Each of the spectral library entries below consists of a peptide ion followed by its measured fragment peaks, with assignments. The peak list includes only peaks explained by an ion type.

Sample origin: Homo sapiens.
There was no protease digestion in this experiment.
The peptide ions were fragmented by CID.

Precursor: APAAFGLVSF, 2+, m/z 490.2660
166.086 20% (y1)
235.107 5% (y2-H2O)
240.134 2% (b3)
253.118 60% (y2)
311.171 13% (b4)
334.177 1% (y3-H2O)
352.187 22% (y3)
458.239 16% (b5)
522.292 15% (y5)
628.345 27% (b7)
669.359 16% (y6)
727.413 100% (b8)
740.398 2% (y7)
796.435 2% (b9-H2O)
814.445 54% (b9)
How sure: firm

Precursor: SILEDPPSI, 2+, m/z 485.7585
173.128 7% (a2)
201.123 5% (b2)
219.134 1% (y2)
243.133 2% (int(LE))
314.207 5% (b3)
316.186 1% (y3)
358.161 4% (int(LED))
395.228 10% (y4-H2O)
413.239 98% (y4)
415.255 1% (a4)
425.239 2% (b4-H2O)
443.250 49% (b4)
510.255 2% (y5-H2O)
528.266 59% (y5)
540.267 2% (b5-H2O)
558.277 100% (b5)
639.299 2% (y6-H2O)
655.331 2% (b6)
657.309 3% (y6)
752.382 15% (b7)
770.394 4% (y7)
821.401 1% (b8-H2O)
How sure: firm

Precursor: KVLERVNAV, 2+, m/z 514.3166
186.087 1% (int(NA))
189.123 2% (y2)
210.160 2% (b2-H2O)
211.144 4% (b2-NH3)
228.171 5% (b2)
323.244 2% (b3-H2O)
324.227 1% (b3-NH3)
341.254 2% (b3)
411.745 10% (b7-NH3++)
420.258 4% (b7++)
446.771 2% (b8-H2O++)
447.263 13% (b8-NH3++)
455.777 18% (b8++)
470.298 2% (b4)
558.336 11% (y5)
609.371 1% (b5-NH3)
626.399 3% (b5)
669.367 1% (y6-H2O)
687.378 17% (y6)
708.442 2% (b6-NH3)
725.467 6% (b6)
782.454 3% (y7-H2O)
783.439 4% (y7-NH3)
800.462 100% (y7)
822.481 3% (b7-NH3)
839.510 2% (b7)
882.506 2% (y8-NH3)
893.520 2% (b8-NH3)
899.531 65% (y8)
How sure: firm

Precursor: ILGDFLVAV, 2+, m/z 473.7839
189.123 36% (y2)
227.175 4% (b2)
288.191 48% (y3)
399.223 12% (b4)
401.278 7% (y4)
546.293 4% (b5)
659.376 88% (b6)
758.444 100% (b7)
815.467 13% (y8-H2O)
829.482 50% (b8)
How sure: firm